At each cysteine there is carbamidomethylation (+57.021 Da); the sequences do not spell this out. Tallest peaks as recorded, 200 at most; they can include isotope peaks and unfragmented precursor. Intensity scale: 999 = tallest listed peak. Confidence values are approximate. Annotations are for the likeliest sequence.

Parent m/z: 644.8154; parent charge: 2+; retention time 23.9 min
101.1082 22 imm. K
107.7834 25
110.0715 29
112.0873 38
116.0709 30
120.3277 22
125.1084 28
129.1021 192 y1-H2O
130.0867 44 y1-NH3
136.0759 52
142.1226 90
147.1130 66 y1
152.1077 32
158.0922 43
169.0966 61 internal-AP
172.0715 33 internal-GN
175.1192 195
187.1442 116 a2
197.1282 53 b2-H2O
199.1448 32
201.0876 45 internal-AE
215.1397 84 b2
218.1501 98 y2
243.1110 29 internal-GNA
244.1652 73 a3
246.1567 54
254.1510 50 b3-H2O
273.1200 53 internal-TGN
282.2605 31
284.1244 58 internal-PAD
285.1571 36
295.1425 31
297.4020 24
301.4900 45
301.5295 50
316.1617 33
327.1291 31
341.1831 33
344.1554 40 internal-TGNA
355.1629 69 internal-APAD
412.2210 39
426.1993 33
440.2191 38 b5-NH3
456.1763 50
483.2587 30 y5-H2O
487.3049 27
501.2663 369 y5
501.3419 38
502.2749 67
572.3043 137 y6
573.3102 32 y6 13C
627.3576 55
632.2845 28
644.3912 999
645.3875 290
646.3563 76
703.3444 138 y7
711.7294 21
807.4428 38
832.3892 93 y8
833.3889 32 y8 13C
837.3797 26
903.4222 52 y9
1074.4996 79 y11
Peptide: LTGNAEMAPADAK
ID confidence: secure
Lower-ranked matches: none
Modifications: none
Chemical formula: C53H89N15O20S
Calculated monoisotopic mass: 1287.6129 Da
Share of listed intensity explained: 44%
Backbone bonds with an ion: 8 of 12
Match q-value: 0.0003
Protein: Large ribosomal subunit protein bL35 (rpmI, A0ABY6I2H5)
Location: 44-56
Organism: Streptomyces peucetius
Measured neutral mass: 1287.616 Da

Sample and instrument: The sample was taken from Streptomyces peucetius subsp. caesius. The industrial Streptomyces peucetius strain G001 was engineered with aclarubicin and rhodomycin pathway genes and a dnrS deletion to produce N,N-dimethylated anthracyclines. Label-free quantitative proteomics of the engineered strain MAG304, grown in E1 medium and harvested after 2, 3 or 4 days, was used to check whether the P450 DoxA is abundant enough. The proteins were cleaved with trypsin. Fragmentation: HCD; instrument: Q Exactive HF.